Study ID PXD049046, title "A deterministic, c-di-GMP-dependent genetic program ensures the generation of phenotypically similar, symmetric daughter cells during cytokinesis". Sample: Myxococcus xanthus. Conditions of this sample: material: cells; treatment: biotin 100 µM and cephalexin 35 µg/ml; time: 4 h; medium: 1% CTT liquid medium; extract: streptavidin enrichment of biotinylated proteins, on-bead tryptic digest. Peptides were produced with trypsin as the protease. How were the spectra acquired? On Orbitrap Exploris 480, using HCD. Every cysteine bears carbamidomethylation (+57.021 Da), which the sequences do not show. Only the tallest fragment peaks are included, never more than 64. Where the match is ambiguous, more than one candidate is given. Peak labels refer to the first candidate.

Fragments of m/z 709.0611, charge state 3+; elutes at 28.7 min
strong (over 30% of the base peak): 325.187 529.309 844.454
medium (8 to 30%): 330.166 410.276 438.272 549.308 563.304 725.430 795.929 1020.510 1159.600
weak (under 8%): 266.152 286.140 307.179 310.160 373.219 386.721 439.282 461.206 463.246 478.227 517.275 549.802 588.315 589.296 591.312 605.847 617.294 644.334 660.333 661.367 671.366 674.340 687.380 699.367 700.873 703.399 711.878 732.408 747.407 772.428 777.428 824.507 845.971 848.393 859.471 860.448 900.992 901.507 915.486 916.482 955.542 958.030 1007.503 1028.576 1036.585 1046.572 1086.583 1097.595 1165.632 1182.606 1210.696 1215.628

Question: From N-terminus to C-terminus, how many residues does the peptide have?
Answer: The peptide has 20 residues.

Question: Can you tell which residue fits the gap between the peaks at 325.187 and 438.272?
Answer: The gap amounts to 113.085; the matching residue is leucine or isoleucine (L/I) at residue mass 113.084.

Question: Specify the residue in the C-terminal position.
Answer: The residue is arginine (R).

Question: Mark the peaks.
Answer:
m/z 529.309: y5+
m/z 644.334: y6+
m/z 772.428: y7+
m/z 386.721: y7++
m/z 1097.595: y10+
m/z 549.308: y10++
m/z 1210.696: y11+
m/z 605.847: y11++
m/z 711.878: y13++
m/z 747.407: y14++
m/z 795.929: y15++
m/z 844.454: y16++
m/z 900.992: y17++
m/z 958.030: y18++
m/z 671.366: y19+++
m/z 325.187: b3+
m/z 438.272: b4+
m/z 915.486: b9+
m/z 1028.576: b10+
m/z 307.179: b3-H2O+
m/z 732.408: b14-H2O++
m/z 410.276: a4+
m/z 266.152: int. PPA
m/z 478.227: int. PPAPD
m/z 591.312: int. PPAPDL

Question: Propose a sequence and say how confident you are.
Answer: LPNLPPAPDLPLDKDPGSLR
P(correct): 0.99